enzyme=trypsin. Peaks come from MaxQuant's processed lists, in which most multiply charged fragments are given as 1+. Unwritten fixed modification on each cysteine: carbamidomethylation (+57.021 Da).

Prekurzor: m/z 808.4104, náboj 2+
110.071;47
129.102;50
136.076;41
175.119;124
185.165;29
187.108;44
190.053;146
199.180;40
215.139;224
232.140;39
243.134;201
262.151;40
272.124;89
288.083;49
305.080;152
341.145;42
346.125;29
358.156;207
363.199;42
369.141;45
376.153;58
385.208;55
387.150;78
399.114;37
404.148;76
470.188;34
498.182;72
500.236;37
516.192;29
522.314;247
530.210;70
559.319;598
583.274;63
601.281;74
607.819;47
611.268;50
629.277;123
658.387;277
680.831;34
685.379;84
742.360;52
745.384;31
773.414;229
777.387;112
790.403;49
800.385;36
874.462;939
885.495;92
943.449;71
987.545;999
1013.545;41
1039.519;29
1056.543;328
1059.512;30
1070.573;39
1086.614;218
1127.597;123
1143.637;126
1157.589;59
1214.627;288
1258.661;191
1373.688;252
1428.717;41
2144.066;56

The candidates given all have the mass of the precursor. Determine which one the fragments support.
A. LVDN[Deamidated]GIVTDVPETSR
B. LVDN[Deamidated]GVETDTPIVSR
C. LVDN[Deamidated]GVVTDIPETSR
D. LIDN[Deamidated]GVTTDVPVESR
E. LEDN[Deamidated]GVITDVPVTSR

Selected: E, LEDN[Deamidated]GVITDVPVTSR. Count the b and y ions that match: 4 for A, 3 for B, 4 for C, 2 for D and 17 for E.

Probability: 0.99
Marked peaks: 175.119 -> y1, 215.139 -> a2, 243.134 -> b2, 262.151 -> y2, 272.124 -> int(N[Deamidated]GV), 288.083 -> int(DN[Deamidated]G), 358.156 -> b3, 363.199 -> y3, 385.208 -> int(N[Deamidated]GVI), 387.150 -> int(DN[Deamidated]GV), 530.210 -> b5, 559.319 -> y5, 601.281 -> a6, 611.268 -> b6-H2O, 629.277 -> b6, 658.387 -> y6, 742.360 -> b7, 773.414 -> y7, 874.462 -> y8, 987.545 -> y9, 1086.614 -> y10, 1143.637 -> y11, 1258.661 -> y12, 1373.688 -> y13